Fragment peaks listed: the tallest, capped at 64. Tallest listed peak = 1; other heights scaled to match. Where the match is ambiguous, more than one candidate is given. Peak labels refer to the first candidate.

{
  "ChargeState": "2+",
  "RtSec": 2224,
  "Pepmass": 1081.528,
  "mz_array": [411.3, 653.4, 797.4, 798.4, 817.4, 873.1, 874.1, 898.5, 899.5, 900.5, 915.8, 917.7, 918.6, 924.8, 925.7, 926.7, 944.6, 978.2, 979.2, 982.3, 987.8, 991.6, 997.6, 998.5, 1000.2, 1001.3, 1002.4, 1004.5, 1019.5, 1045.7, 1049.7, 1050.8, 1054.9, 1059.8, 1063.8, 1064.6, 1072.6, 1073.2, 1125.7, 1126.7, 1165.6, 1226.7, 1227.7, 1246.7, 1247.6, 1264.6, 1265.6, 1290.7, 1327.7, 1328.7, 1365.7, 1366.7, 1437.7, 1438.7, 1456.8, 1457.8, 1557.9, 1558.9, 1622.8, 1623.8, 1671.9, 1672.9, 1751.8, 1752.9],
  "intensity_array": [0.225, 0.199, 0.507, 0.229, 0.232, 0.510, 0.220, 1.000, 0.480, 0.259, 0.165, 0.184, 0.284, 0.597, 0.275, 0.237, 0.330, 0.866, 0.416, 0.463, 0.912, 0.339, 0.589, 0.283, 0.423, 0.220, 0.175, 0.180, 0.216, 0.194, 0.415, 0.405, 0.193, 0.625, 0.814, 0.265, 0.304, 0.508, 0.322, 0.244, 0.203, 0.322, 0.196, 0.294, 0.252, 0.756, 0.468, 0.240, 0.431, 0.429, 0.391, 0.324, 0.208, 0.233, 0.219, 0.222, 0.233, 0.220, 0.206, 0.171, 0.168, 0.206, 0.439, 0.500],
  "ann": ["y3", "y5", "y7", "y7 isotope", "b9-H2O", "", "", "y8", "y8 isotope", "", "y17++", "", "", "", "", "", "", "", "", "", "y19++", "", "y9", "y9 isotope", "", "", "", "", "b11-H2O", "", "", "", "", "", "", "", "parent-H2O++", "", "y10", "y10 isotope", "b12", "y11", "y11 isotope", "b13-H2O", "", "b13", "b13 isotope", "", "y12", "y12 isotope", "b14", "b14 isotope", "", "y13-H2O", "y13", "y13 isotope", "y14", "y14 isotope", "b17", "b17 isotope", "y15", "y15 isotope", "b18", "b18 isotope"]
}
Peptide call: TSSGSANTETTKVTGSLETKY (0.99)
Modifications: none | Chemical formula: C89H148N24O38 | Calculated monoisotopic mass: 2161.0386 Da | Bonds covered: 14 of 20 | Taxon: Homo sapiens

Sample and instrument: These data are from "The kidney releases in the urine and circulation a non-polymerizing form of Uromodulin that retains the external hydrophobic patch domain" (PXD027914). Sample origin: Homo sapiens. Sample conditions: method: Orbitrap Fusion Lumos, chymotrypsin digest, CID. Cleavage enzyme: chymotrypsin. Fragmentation used: CID. Fragments were measured at unit resolution, so match them within 0.5 m/z.